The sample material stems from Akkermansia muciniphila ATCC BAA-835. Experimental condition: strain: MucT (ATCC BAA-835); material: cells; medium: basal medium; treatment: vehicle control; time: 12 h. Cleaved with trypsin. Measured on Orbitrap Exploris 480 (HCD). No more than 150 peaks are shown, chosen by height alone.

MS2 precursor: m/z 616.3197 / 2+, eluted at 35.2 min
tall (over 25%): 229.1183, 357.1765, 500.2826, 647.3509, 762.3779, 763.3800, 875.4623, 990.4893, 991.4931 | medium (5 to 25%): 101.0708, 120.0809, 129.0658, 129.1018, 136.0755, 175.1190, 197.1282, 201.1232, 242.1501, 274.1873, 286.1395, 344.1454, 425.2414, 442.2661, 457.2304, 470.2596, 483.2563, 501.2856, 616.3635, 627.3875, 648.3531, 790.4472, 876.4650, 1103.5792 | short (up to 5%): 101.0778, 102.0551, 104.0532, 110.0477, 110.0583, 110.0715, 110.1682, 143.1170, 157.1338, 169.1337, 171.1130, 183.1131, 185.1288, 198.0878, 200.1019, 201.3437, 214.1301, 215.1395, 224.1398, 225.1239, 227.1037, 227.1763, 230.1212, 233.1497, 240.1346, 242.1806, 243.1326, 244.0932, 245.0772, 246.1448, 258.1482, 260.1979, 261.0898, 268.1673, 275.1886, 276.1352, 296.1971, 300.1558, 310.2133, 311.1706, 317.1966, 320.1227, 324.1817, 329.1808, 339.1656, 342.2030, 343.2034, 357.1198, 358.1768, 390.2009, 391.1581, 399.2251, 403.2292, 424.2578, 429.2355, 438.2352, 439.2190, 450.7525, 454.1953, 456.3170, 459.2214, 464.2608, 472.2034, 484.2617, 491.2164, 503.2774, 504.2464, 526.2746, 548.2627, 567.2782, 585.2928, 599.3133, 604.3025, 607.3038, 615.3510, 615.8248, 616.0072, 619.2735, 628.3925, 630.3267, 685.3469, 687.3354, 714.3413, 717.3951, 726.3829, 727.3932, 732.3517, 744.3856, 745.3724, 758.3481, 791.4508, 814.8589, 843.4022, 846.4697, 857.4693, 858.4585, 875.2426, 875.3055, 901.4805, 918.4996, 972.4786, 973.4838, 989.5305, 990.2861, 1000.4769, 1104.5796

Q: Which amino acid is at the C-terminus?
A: Arginine, i.e. R.

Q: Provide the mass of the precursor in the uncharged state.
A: 1230.625 Da, where the mass equals 2 times (m/z − 1.00728).

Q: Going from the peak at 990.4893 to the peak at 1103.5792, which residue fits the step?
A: Observed 113.0899, residue mass 113.0841, matched to leucine or isoleucine (L/I).

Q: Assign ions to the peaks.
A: 175.1190 y1 +R, 274.1873 y2 +V, 403.2292 y3 +E, 500.2826 y4 +P, 647.3509 y5 +F, 324.1817 y5(2+), 762.3779 y6 +D, 875.4623 y7 +L, 438.2352 y7(2+), 990.4893 y8 +D, 1103.5792 y9 +L, 129.0658 b2 +GA, 242.1501 b3 +L, 357.1765 b4 +D, 470.2596 b5 +L, 585.2928 b6 +D, 732.3517 b7 +F, 483.2563 y4-NH3, 630.3267 y5-NH3, 972.4786 y8-H2O, 224.1398 b3-H2O, 339.1656 b4-H2O, 567.2782 b6-H2O, 714.3413 b7-H2O, 101.0708 a2, 329.1808 a4, 442.2661 a5, 157.1338 int(AL-CO), 185.1288 int(AL), 201.1232 int(LD-CO), 227.1037 int(PE), 229.1183 int(LD), 300.1558 int(ALD), 342.2030 int(LDL), 344.1454 int(DLD), 457.2304 int(LDLD), 491.2164 int(DLDF), 102.0551 E immonium, 120.0809 F immonium, 230.1212 int(LD) 13C, 275.1886 y2 13C, 343.2034 int(LDL) 13C, 358.1768 b4 13C, 484.2617 y4-NH3 13C, 501.2856 y4 13C, 648.3531 y5 13C, 763.3800 y6 13C, 876.4650 y7 13C, 973.4838 y8-H2O 13C, 991.4931 y8 13C, 1104.5796 y9 13C

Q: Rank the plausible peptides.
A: GALDLDFPEVR, 99%

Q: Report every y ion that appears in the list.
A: y1, y2, y3, y4, y5, y6, y7, y8 and y9.

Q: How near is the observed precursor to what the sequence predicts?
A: A theoretical m/z of 616.3195 puts the error at +0.3 ppm.

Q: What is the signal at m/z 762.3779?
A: That peak, m/z 762.3779, is y6: the last 6 residues (DFPEVR), charge 1+.